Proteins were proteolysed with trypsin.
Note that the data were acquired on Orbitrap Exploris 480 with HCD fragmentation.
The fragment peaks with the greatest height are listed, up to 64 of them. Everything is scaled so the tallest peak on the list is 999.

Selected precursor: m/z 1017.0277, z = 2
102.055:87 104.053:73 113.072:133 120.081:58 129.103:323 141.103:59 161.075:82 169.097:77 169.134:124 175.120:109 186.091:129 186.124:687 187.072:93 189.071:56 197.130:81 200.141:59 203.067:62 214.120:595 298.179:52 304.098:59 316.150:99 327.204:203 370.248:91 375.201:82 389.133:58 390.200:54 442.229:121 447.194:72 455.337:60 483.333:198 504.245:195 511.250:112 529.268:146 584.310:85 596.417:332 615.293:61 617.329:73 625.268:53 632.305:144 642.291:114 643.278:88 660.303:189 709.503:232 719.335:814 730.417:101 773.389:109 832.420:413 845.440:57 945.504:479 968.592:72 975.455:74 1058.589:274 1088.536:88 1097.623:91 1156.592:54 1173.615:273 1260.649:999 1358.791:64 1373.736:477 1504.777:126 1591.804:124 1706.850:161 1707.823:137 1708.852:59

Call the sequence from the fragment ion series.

Precursor: m/z 1017.0277; charge: 2+; neutral mass: 2032.041 Da.

y ladder (C-terminus first), start = water + proton (19.018):
y1 175.120: +156.102 = R
y3 375.201: +200.081 = a mass that would fit A + E, or C + P
y4 504.245: +129.044 = E
y5 632.305: +128.060 = Q
y6 719.335: +87.030 = S
y7 832.420: +113.085 = L/I
y8 945.504: +113.084 = L/I
y9 1058.589: +113.085 = L/I
y10 1173.615: +115.026 = D
y11 1260.649: +87.034 = S
y12 1373.736: +113.087 = L/I
y13 1504.777: +131.041 = M
y14 1591.804: +87.027 = S
y15 1706.850: +115.046 = D
Going from the last y ion to the whole peptide (MH+): 326.20 = residues not identified by this step

Take a proton (1.007) as the start and read the b series from the N-terminus:
b2 214.120: +213.113 = a mass that would fit G + R, or N + V
b3 327.204: +113.084 = L/I
b4 442.229: +115.025 = D
b5 529.268: +87.039 = S
b6 660.303: +131.035 = M
b7 773.389: +113.086 = L/I
b9 975.455: +202.066 = a mass that would fit A + M, or C + V, or D + S
b10 1088.536: +113.081 = L/I

What the steps support is [gap 213.113]LDSMLSDLLLSQE[gap 200.081]R; they leave the rest open. I and L are not distinguished.

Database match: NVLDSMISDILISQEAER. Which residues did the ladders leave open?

213.113 Da is NV, whose residues add up to 213.111.
200.081 Da is AE, whose residues add up to 200.080.
Whole peptide: calculated 2032.015 Da, measured 2032.041.

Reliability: fairly high
Matched peaks:
175.120  y1 +R
375.201  y3 +AE
504.245  y4 +E
632.305  y5 +Q
719.335  y6 +S
832.420  y7 +I
945.504  y8 +L
1058.589  y9 +I
1173.615  y10 +D
1260.649  y11 +S
1373.736  y12 +I
1504.777  y13 +M
1591.804  y14 +S
1706.850  y15 +D
214.120  b2 +NV
327.204  b3 +L
442.229  b4 +D
529.268  b5 +S
660.303  b6 +M
773.389  b7 +I
975.455  b9 +SD
1088.536  b10 +I
1156.592  y10-NH3
511.250  b5-H2O
642.291  b6-H2O
643.278  b6-NH3
186.124  a2
203.067  internal-DS
316.150  internal-LDS
447.194  internal-LDSM
102.055  imm(E)
104.053  imm(M)